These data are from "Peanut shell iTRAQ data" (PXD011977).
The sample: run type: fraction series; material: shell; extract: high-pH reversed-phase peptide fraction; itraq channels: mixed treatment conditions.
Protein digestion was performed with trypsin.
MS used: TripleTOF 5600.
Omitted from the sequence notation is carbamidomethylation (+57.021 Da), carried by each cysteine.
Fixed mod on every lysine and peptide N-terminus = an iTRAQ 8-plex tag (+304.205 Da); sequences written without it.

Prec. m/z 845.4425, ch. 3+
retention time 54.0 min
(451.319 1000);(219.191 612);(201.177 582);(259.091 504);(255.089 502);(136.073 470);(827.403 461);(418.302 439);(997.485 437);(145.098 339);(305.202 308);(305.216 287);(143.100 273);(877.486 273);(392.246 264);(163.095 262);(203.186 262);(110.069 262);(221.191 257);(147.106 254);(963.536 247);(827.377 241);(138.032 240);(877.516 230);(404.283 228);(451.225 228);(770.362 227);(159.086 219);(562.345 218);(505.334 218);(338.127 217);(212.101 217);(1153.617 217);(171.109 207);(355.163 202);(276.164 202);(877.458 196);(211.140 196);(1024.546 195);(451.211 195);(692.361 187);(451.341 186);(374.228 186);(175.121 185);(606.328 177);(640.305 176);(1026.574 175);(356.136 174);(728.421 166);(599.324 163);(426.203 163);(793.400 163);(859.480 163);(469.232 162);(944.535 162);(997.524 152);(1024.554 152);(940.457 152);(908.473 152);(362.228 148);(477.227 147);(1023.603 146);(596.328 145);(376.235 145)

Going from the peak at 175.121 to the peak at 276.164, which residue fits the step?
Observed difference: 101.043. Matching residue: threonine (T). Residue mass: 101.048.

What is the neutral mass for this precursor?
2533.306 Da, where the mass equals 3 times (m/z − 1.00728).

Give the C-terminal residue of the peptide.
Arginine, written R.

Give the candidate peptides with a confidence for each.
{"SIGPSMFEAEALGLGAMYETR": "near certain, 99%"}

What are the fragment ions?
136.073  Y immonium
175.121  y1
276.164  y2
305.216  cleaved tag
392.246  b1
505.334  b2
562.345  b3
728.421  b5-H2O
770.362  y6
827.377  y7
859.480  b6-H2O
877.486  b6
940.457  y8
997.485  y9
1024.546  b7